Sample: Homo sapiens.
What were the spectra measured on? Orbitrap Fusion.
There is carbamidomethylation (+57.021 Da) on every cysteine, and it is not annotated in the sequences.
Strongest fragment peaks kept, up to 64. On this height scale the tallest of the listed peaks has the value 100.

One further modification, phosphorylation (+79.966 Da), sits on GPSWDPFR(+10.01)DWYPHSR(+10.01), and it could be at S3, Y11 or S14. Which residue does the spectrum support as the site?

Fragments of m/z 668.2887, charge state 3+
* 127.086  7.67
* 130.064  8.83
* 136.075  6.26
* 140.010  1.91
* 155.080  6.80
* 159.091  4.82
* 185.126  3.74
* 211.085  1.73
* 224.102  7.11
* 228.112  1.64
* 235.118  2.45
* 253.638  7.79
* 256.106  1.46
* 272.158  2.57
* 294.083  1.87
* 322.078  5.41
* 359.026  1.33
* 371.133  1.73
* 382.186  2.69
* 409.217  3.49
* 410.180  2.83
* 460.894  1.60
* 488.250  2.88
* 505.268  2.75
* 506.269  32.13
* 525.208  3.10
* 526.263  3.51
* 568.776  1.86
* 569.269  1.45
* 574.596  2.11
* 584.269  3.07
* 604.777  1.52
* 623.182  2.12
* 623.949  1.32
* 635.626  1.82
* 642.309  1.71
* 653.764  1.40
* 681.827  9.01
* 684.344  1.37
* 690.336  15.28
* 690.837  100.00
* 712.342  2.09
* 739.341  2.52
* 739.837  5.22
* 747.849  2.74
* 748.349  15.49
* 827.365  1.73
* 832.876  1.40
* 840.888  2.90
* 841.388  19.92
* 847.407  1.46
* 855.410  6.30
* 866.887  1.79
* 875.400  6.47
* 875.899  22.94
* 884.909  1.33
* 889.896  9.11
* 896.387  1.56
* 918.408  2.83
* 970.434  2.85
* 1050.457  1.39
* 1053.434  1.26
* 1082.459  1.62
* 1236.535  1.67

The peptide is GPS(+79.97)WDPFR(+10.01)DWYPHSR(+10.01), with the modification on S3. There is a fit between y10 2+ at 690.837, y11 2+ at 748.349 and y12 2+ at 841.388 and S3, and none between y10 2+ at 690.837, y11 2+ at 748.349 and y12 2+ at 841.388 and Y11. S3 accounts for y4 at 506.269, y10 2+ at 690.837 and y12 2+ at 841.388, which S14 cannot do.

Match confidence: 99%
Fragment annotation: y1 at 185.126, y2 at 272.158, y3 at 409.217, y4 at 506.269, y4 2+ at 253.638, y6 at 855.410, y7 at 970.434, y8 2+ at 568.776, y9 2+ at 642.309, y10 2+ at 690.837, y11 2+ at 748.349, y12 2+ at 841.388, b2 at 155.080, b3 at 322.078, b5 at 623.182, y10-H2O 2+ at 681.827, y11-H2O 2+ at 739.341, y11-NH3 2+ at 739.837, y12-NH3 2+ at 832.876, y13-H3PO4 2+ at 875.899, b3-H3PO4 at 224.102, b4-H3PO4 at 410.180, b5-H3PO4 at 525.208, b9-H3PO4 at 1050.457, b10-H3PO4 at 1236.535, a2 at 127.086, a3 at 294.083, p-H3PO4 3+ at 635.626, internal-PH at 235.118, internal-DPFR(+10.01) at 526.263, internal-PFR(+10.01)DW at 712.342, internal-PFR(+10.01)DWY at 875.400, imm(Y) at 136.075, imm(W) at 159.091, y8 2+ isotope at 569.269